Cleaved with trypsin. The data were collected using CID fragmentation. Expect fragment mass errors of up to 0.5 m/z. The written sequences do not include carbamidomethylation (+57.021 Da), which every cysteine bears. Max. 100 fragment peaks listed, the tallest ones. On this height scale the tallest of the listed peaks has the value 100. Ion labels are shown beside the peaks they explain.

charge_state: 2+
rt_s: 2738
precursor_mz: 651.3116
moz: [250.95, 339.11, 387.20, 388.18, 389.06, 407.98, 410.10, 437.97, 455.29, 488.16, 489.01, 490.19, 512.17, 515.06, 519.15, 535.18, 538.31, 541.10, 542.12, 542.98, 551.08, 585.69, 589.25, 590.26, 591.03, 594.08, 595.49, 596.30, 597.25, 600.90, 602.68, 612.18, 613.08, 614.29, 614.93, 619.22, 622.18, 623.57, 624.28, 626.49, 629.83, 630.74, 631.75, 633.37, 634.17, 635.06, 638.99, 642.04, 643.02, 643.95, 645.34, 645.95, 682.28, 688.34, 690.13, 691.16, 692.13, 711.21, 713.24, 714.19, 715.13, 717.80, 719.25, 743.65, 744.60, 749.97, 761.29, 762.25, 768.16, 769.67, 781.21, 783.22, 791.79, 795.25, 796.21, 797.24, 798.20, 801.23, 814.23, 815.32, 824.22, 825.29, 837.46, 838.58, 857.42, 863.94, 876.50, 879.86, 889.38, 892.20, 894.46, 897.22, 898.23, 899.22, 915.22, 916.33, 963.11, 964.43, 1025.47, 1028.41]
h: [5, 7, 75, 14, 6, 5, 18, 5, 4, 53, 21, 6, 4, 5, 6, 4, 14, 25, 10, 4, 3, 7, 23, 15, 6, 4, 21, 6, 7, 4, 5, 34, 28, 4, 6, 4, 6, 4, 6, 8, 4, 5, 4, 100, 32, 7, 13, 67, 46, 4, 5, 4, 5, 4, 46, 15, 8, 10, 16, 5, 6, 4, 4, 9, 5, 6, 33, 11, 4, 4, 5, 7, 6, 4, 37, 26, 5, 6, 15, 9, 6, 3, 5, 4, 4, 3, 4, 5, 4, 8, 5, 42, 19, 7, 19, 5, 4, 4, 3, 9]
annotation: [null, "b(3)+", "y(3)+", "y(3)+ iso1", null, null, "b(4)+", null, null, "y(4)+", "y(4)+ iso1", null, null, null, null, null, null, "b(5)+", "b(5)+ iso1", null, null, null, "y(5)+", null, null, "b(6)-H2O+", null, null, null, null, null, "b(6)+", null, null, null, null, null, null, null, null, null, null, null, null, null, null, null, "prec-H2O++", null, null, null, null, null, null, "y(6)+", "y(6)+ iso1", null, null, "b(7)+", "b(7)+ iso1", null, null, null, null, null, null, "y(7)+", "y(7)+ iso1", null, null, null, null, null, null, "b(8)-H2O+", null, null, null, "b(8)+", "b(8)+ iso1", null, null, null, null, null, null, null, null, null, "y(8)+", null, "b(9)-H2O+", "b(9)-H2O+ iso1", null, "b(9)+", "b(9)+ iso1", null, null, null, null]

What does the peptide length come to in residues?
Residue count: 12.

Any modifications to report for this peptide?
Yes, the following: cyclisation to pyroglutamate on the N-terminus.

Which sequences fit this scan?
1. [Gln->pyro-Glu]-QLNAMATTTPDR [99%]

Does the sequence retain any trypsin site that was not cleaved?
It has none.

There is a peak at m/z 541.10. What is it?
m/z 541.10 is due to b(5)+, that is, the first 5 residues (QLNAM), charge 1+.